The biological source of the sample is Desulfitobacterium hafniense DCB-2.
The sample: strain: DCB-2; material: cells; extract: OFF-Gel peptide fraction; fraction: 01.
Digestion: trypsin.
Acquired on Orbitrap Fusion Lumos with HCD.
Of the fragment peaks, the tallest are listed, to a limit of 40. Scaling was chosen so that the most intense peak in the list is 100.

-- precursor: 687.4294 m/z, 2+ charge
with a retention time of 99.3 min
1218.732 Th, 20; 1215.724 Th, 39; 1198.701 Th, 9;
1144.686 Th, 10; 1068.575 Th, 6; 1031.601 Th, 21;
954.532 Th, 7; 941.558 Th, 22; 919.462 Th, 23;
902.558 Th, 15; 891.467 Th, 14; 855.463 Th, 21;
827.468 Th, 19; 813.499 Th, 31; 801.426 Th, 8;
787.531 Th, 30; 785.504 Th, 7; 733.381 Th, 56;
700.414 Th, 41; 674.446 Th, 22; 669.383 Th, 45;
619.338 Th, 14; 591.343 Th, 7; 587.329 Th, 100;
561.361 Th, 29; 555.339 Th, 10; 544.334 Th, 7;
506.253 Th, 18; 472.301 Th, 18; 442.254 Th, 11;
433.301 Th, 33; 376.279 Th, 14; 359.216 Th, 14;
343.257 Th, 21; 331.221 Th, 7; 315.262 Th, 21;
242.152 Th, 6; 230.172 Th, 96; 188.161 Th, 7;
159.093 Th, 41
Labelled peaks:
* 376.279 = y1
* 433.301 = y2
* 561.361 = y3
* 674.446 = y4
* 787.531 = y5
* 902.558 = y6
* 1031.601 = y7
* 343.257 = b1
* 472.301 = b2
* 587.329 = b3
* 700.414 = b4
* 813.499 = b5
* 941.558 = b6
* 544.334 = y3-NH3
* 315.262 = a1
* 785.504 = a5
* 242.152 = internal LQ
* 230.172 = intact tag
ID: [+229.1629]-IEDLLQGK[+229.1629] 99%
Modified residues: a TMT 6/10/11-plex tag on the N-terminus and a TMT 6/10/11-plex tag on K8
Molecular formula: C56[13C]8H110N12[15N]2O18
Theoretical neutral mass: 1372.8332 Da
Share of listed intensity explained: 57%
Cleavages seen: 7 of 7
Protein match: Metalloenzyme domain protein (Dhaf_0228, B8G0M7)
Residues: 154-161